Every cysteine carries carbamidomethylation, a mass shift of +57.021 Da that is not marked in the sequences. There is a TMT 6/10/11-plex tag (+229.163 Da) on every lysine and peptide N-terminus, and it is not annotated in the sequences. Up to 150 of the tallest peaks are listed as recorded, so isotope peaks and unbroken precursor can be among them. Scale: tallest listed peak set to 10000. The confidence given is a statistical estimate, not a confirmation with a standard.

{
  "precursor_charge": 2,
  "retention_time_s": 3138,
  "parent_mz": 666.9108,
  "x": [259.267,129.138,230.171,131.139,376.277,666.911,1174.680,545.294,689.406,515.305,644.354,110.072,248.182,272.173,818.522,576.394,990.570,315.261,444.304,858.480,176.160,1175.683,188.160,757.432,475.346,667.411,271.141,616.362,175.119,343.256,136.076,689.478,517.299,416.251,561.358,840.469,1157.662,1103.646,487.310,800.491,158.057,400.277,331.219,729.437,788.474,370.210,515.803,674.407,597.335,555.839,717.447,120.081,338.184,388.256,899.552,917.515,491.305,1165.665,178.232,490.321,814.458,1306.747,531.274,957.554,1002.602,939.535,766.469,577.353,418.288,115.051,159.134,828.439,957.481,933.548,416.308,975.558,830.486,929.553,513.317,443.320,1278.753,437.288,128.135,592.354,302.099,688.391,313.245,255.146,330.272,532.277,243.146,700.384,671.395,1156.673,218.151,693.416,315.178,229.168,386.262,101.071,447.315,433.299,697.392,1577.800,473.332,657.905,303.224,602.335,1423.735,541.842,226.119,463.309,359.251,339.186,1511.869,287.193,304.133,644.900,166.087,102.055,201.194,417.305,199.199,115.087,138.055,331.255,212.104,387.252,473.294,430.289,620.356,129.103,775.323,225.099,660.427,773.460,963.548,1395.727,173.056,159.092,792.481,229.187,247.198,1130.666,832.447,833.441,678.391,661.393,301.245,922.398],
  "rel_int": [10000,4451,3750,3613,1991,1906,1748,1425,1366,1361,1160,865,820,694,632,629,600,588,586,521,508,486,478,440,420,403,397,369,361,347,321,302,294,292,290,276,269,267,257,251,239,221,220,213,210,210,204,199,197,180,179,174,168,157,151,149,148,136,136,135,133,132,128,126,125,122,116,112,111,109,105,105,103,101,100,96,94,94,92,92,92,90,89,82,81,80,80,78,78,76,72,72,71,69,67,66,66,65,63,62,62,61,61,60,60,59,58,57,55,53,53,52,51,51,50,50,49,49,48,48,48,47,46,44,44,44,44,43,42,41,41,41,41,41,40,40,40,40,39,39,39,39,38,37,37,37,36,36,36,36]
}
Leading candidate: IGDEITVK (99%)
Elemental formula: C54[13C]8H107N11[15N]2O18
Explained intensity: 43%
Source protein: Ribonuclease R (rnr, O32231)
Location: 685-692
Precursor neutral mass: 1331.807 Da
Peak identities:
- y1+, 376.277
- y2+, 475.346
- y3+, 576.394
- y4+, 689.478
- y5+, 818.522
- y6+, 933.548
- y7+, 990.570
- b1+, 343.256
- b2+, 400.277
- b3+, 515.305
- b5+, 757.432
- b6+, 858.480
- b7+, 957.554
- y1-NH3+, 359.251
- b6-H2O+, 840.469
- b7-H2O+, 939.535
- a1+, 315.261
- a3+, 487.310
- a5+, 729.437
- a6+, 830.486
- a7+, 929.553
- precursor-H2O++, 657.905
- precursor++, 666.911
- internal-GDE, 302.099
- E immonium, 102.055
- whole tag, 230.171
- tag reporter, 128.135
- tag reporter, 129.138
- tag reporter, 131.139
- precursor++ 13C, 667.411

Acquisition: The origin of the sample is Bacillus subtilis PY79. Conditions of this sample: strain: PY79; material: mature spores; extract: high pH reversed-phase peptide fraction; fraction: 4. The digest was prepared with trypsin. Tandem mass spectra were obtained on Orbitrap Fusion.